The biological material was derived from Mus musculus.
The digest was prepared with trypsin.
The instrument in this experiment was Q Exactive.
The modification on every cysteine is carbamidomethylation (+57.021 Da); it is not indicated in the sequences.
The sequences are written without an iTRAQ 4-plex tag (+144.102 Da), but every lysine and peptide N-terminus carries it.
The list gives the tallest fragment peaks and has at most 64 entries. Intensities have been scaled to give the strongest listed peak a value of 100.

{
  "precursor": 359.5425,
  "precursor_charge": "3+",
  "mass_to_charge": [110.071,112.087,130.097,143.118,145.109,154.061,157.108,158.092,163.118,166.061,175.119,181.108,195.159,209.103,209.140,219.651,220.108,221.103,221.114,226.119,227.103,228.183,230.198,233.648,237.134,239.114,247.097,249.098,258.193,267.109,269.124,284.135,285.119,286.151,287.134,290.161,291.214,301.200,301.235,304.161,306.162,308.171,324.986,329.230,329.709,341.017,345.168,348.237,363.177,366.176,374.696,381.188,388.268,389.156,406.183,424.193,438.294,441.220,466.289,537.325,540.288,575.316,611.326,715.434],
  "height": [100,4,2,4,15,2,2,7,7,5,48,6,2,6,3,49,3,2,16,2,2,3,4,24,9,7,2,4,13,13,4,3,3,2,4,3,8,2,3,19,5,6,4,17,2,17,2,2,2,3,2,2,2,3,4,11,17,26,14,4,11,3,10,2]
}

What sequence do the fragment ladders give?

Precursor (3+) at m/z 359.5425: neutral mass 1075.606 Da.

Starting from water plus a proton (19.018), the y series reads from the C-terminus:
y1 175.119: +156.101 = R
y2 304.161: +129.042 = E
y3 441.220: +137.059 = H
y4 540.288: +99.068 = V
y5 611.326: +71.038 = A
Last y ion to MH+: 465.29 = an unassigned stretch

b fragments, read from the N-terminus, starting with one proton (1.007):
b1 258.193: +257.186 = L/I with the terminal +144.10
b2 329.230: +71.037 = A
b3 466.289: +137.059 = H
b4 537.325: +71.036 = A

We match the spectrum to LAHAVHER, calculated mass 1075.601 Da. Caveat: nothing in these steps tells L from I.

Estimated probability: 0.99
Fragment ions:
m/z 110.071: immonium H
m/z 175.119: y1
m/z 441.220: y3
m/z 233.648: b3++
m/z 304.161: y2
m/z 329.230: b2
m/z 438.294: a3
m/z 221.114: y3++
m/z 145.109: intact tag
m/z 466.289: b3
m/z 267.109: HE internal
m/z 258.193: b1
m/z 540.288: y4
m/z 424.193: y3-NH3
m/z 611.326: y5
m/z 237.134: VH internal
m/z 158.092: y1-NH3
m/z 239.114: HE-CO internal
m/z 181.108: AH-CO internal
m/z 209.103: AH internal
m/z 308.171: HAV internal
m/z 230.198: a1
m/z 249.098: HE-H2O internal
m/z 287.134: y2-NH3
m/z 112.087: immonium R-NH3
m/z 537.325: b4
m/z 366.176: VHE internal
m/z 209.140: VH-CO internal
m/z 301.235: a2
m/z 286.151: y2-H2O
m/z 157.108: y1-H2O
m/z 374.696: y6++